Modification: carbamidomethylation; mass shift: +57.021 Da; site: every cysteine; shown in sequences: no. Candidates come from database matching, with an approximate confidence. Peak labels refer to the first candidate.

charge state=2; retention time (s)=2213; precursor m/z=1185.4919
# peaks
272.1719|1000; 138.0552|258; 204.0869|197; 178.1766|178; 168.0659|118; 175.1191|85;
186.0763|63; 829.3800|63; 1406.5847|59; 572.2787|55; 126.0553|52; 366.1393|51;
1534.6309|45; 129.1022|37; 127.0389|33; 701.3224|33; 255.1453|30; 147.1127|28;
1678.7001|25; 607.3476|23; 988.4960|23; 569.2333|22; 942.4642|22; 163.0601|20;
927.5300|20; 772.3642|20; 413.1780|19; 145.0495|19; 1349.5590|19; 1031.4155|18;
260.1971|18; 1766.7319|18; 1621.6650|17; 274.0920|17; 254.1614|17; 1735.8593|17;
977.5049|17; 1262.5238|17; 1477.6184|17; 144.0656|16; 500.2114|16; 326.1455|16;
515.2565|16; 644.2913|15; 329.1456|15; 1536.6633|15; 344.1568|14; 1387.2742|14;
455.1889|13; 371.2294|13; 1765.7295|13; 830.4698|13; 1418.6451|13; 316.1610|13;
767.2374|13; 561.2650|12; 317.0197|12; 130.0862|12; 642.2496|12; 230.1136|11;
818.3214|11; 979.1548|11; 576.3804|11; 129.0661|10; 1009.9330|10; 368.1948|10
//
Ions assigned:
| m/z | ion |
|---|---|
| 175.1191 | y1 +R |
| 272.1719 | y2 +P |
| 515.2565 | y5 +GAD |
| 572.2787 | y6 +G |
| 701.3224 | y7 +E |
| 772.3642 | y8 +A |
| 829.3800 | y9 +G |
| 942.4642 | y10 +L |
| 1262.5238 | y12 +CC |
| 1349.5590 | y13 +S |
| 1406.5847 | y14 +G |
| 1477.6184 | y15 +A |
| 1534.6309 | y16 +G |
| 1621.6650 | y17 +S |
| 1678.7001 | y18 +G |
| 1765.7295 | y19 +S |
| 129.0661 | b2 +GA |
| 230.1136 | b3 +T |
| 344.1568 | b5 +GG |
| 254.1614 | y2-H2O |
| 255.1453 | y2-NH3 |
| 326.1455 | b5-H2O |
| 413.1780 | b6-H2O |
| 500.2114 | b7-H2O |
| 818.3214 | b11-H2O |
| 316.1610 | a5 |
| 1766.7319 | y19+i |
Assignment: GATGGSSSSGSGAGSCCLGAEGGADPR
Confidence: 99%
Modifications: only the fixed ones; Cleavages seen: 19 of 26; Neutral mass: 2368.969 Da; Residues the ladder does not order: G1-A2, G23-D25

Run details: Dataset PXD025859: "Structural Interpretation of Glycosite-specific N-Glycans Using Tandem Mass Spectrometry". Sample details: organism: Mus musculus; material: brain; treatment: hexosaminidase. Digest: trypsin. MS instrument: Orbitrap Fusion Lumos | fragmentation: HCD.